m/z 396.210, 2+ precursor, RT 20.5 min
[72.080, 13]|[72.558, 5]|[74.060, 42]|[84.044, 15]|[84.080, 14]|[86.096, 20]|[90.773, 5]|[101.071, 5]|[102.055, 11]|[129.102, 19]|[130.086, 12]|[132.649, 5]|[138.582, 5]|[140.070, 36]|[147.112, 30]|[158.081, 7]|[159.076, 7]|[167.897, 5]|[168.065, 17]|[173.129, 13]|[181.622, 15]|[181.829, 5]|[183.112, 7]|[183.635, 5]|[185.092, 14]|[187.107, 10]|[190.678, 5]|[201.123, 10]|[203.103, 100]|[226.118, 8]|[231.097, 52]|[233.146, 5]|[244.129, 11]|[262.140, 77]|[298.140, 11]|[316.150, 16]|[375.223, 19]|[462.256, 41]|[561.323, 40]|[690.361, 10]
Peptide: TEVSIDK
Probability: 99%
Modifications: none | Intensity explained: 80% | Backbone bonds with an ion: 6 of 6 | Neutral mass: 790.405 Da | Residues whose order the peaks leave open: none
Identified fragments: 72.080 immonium V, 74.060 a1, 84.044 immonium E-H2O, 84.080 immonium K-NH3, 86.096 immonium L/I, 102.055 immonium E, 129.102 y1-H2O, 130.086 y1-NH3, 147.112 y1, 173.129 internal-SI-CO, 183.112 internal-SI-H2O, 187.107 internal-VS, 201.123 internal-SI, 203.103 a2, 231.097 b2, 244.129 y2-H2O, 262.140 y2, 298.140 internal-EVS-H2O, 316.150 internal-EVS, 375.223 y3, 462.256 y4, 561.323 y5, 690.361 y6

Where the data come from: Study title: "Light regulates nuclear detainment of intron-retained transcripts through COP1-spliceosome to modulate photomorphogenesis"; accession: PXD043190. The biological material was derived from Arabidopsis thaliana. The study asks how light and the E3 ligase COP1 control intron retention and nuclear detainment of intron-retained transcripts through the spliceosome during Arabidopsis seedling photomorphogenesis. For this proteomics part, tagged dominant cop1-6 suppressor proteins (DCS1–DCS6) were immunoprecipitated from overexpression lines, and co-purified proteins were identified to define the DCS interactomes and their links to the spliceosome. Sample details: genotype: DCS2 overexpression (YFP tag); treatment: immunoprecipitation bait DCS2 (YFP tag). Proteolysis was carried out with trypsin. Instrument and fragmentation method: Orbitrap Fusion, HCD.